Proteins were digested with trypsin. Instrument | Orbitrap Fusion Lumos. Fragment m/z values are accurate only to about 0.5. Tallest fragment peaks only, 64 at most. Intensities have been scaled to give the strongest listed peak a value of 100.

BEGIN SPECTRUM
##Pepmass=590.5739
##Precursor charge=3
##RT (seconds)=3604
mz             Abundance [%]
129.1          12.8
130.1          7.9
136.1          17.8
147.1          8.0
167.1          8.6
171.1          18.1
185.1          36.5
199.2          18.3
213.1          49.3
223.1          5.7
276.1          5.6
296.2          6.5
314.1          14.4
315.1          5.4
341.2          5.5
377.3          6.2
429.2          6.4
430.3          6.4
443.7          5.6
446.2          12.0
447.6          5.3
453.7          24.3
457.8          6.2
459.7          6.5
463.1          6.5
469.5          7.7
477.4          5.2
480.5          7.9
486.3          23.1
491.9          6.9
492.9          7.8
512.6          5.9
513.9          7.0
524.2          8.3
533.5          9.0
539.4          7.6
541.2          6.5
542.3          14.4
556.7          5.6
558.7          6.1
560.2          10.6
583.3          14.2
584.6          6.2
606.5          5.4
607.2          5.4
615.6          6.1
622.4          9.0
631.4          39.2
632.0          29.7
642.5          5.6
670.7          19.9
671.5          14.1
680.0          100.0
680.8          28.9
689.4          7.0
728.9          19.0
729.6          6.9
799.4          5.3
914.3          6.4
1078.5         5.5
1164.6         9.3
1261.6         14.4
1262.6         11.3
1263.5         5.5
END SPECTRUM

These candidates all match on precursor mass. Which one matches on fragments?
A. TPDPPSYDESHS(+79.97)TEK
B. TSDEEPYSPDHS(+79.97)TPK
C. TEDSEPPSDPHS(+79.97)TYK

A fits best. Matched b and y fragment ions: 11 for A, 3 for B and 3 for C.

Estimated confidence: 85%
Lower-ranked matches: TPDPPSYDESHST(+79.97)EK (prob. 10%)
Fragment annotation, taking the likeliest candidate: y1-H2O = 129.1, immonium Y = 136.1, y1 = 147.1, a2 = 171.1, b2 = 199.2, y2 = 276.1, b3-H2O = 296.2, b3 = 314.1, y5++ = 341.2, y3 = 377.3, y4-H3PO4 = 446.2, y8-H3PO4++ = 457.8, y12+++ = 486.3, b9-H2O++ = 492.9, y9-H3PO4++ = 539.4, y5-H3PO4 = 583.3, y10++ = 632.0, y12-H3PO4++ or y11++ = 680.0, y12++ = 728.9, y7-H3PO4 = 799.4, y8-H3PO4 = 914.3, y10-H3PO4 = 1164.6, y11-H3PO4 = 1261.6